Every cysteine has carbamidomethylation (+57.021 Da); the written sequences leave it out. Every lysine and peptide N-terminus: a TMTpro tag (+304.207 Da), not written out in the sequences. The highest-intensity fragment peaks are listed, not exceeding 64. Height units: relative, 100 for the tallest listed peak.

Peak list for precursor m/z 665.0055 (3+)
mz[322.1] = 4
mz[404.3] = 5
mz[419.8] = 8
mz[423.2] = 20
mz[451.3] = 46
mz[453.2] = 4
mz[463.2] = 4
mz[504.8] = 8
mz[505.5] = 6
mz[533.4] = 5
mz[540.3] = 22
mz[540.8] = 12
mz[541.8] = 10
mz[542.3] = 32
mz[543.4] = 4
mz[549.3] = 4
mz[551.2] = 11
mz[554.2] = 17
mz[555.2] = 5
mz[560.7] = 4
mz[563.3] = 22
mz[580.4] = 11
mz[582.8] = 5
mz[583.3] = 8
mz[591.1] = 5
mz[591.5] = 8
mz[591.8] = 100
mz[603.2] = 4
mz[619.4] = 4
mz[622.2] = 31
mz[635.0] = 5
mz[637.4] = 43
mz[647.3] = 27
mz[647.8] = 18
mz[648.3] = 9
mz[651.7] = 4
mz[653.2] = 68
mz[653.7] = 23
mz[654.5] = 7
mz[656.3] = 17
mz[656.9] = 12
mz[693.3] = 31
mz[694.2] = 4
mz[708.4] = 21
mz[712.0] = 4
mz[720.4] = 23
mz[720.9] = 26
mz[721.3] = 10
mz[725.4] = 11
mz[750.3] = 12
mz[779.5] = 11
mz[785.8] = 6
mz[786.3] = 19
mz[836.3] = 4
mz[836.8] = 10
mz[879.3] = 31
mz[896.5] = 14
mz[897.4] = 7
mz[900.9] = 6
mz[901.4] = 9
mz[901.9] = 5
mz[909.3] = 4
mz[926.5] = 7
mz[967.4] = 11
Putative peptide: YADALSTADNIMTFR (0.90)
Modified residues: only the fixed ones; Calculated monoisotopic mass: 1991.9947 Da; Share of listed intensity explained: 18%; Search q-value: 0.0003; Neutral mass: 1991.995 Da; Order not fixed by the main ion series: Y1-A4, L5-T7, D9-I11, F14-R15
Identified fragments: 322.1 (y2), 423.2 (y3), 540.3 (b8-H2O 2+), 549.3 (b8 2+), 554.2 (y4), 555.2 (y4 M+1), 635.0 (y11 2+), 720.9 (b11 2+), 725.4 (b4), 786.3 (b12 2+), 836.8 (b13 2+), 896.5 (y7), 897.4 (y7 M+1), 967.4 (y8)

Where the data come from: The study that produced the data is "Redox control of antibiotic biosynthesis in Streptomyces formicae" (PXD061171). Organism: Streptomyces formicae. Sample details: material: whole-cell biomass; medium: SFM agar; time: 5 days growth. The peptides result from digestion with trypsin. Mass spectrometer Orbitrap Eclipse, fragmentation CID. Fragments were measured at unit resolution, so match them within 0.5 m/z.